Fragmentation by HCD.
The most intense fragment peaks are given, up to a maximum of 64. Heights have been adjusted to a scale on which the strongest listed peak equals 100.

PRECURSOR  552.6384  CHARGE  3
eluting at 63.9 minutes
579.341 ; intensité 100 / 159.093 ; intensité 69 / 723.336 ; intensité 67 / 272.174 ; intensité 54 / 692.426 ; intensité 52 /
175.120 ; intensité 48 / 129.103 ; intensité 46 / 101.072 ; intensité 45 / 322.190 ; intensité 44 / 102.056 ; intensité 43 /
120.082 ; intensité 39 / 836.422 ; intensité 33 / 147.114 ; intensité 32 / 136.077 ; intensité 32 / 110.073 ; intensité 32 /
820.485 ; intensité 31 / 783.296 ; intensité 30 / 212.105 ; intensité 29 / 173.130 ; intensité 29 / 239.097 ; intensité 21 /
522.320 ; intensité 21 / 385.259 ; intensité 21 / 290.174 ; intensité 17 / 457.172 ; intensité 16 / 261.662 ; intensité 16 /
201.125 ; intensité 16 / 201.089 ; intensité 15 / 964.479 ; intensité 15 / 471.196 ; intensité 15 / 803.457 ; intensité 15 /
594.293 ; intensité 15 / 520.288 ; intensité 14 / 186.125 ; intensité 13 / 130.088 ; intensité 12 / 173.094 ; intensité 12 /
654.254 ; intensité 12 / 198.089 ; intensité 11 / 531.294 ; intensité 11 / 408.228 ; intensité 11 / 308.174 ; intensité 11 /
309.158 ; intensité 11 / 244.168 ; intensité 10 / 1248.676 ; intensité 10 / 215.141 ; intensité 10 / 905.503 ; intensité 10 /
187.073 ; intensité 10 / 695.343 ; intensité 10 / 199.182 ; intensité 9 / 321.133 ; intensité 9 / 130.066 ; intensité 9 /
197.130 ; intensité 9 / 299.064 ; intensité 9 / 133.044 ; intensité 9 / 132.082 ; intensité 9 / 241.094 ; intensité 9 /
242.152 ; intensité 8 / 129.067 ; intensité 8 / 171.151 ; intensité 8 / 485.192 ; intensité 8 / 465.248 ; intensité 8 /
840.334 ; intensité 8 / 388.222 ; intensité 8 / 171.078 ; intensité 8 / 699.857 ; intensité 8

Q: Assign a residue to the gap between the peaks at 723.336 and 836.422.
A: The gap equals 113.086 and corresponds to leucine or isoleucine (L/I), which has a residue mass of 113.084.

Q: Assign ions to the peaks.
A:
- y1 +R, 175.120
- y2 +P, 272.174
- y3 +I, 385.259
- y4 +H, 522.320
- y4^2, 261.662
- y5 +G, 579.341
- y5^2, 290.174
- y6 +I, 692.426
- y7 +Q, 820.485
- y11, 1248.676
- y14^3 +PNV, 520.288
- b3 +PPN, 309.158
- b4 +V, 408.228
- b5 +G, 465.248
- b6 +E, 594.293
- b7 +E, 723.336
- b8 +I, 836.422
- b9 +Q, 964.479
- y7-NH3, 803.457
- a7, 695.343
- internal GE, 187.073
- internal PN, 212.105
- internal IQ, 242.152
- internal IGH, 308.174
- Q immonium, 101.072
- E immonium, 102.056
- H immonium, 110.073

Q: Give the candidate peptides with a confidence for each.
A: PPNVGEEIQIGHIPR
Probability correct: 0.99